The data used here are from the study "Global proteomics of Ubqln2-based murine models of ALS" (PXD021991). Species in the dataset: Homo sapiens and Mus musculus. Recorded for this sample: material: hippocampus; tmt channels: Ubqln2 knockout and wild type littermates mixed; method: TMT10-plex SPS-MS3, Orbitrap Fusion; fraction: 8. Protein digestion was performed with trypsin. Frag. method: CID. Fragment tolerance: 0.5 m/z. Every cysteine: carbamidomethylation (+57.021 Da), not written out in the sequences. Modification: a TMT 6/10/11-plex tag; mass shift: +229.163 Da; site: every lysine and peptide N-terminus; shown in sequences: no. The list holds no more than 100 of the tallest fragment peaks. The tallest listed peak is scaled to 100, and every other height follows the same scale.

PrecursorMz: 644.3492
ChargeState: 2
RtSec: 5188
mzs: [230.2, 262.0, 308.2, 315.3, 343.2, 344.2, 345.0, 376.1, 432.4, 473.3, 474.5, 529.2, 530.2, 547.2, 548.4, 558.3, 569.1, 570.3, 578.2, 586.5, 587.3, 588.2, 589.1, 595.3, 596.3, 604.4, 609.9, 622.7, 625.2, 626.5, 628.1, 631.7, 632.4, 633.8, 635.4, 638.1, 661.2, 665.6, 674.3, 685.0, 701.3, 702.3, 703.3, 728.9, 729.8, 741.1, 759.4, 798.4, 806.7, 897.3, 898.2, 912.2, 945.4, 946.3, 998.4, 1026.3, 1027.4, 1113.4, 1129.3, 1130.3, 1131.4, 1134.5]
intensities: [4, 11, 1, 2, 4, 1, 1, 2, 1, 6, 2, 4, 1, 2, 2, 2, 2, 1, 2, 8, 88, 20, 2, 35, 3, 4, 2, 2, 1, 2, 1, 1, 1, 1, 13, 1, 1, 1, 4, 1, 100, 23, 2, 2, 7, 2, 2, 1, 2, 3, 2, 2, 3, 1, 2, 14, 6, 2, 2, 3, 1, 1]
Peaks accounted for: 262.0 y2, 315.3 a1, 343.2 b1, 529.2 b2, 530.2 b2 iso1, 569.1 y5-H2O, 586.5 b3, 587.3 y5, 588.2 y5 iso1, 635.4 parent-H2O(2+), 701.3 b4, 759.4 y7, 897.3 b6, 898.2 b6 iso1, 945.4 y8, 946.3 y8 iso1, 1026.3 b7, 1027.4 b7 iso1
ID: LWGDPVESR (almost certain)
Modifications: only the fixed ones | Molecular formula: C55[13C]4H91N14[15N]O17 | Calculated monoisotopic mass: 1286.6822 Da | Order taken from the database: P5-V6, S8-R9